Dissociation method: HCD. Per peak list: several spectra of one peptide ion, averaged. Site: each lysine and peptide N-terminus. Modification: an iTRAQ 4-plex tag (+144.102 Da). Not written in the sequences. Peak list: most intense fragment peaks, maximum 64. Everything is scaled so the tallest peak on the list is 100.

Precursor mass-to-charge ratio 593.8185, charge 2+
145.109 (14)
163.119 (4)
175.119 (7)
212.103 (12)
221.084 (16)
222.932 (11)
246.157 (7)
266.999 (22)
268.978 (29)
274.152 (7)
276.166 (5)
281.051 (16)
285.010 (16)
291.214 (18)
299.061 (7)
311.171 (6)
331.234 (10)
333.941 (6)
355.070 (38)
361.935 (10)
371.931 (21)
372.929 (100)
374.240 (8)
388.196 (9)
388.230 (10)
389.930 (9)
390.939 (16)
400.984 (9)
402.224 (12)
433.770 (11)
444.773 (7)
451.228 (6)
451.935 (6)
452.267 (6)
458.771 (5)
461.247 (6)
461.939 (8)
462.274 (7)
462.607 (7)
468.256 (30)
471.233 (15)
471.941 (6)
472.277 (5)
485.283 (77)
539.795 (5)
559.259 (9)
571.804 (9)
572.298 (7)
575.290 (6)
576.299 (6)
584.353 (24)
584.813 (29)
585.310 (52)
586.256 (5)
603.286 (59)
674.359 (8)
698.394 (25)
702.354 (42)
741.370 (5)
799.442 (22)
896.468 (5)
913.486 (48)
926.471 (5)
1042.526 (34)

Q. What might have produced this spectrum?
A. ENTNVPNVR (confident, 99%)

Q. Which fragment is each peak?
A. intact tag 145.109 | y1 175.119 | int. PN 212.103 | a1 246.157 | b1 274.152 | int. NVP 311.171 | b2 388.196 | y3 388.230 | a3 461.247 | y4-NH3 468.256 | b3-H2O 471.233 | y4 485.283 | a4 575.290 | y5 584.353 | p-H2O 2+ 584.813 | p-NH3 2+ 585.310 | b4-NH3 586.256 | b4 603.286 | a5 674.359 | y6 698.394 | b5 702.354 | y7 799.442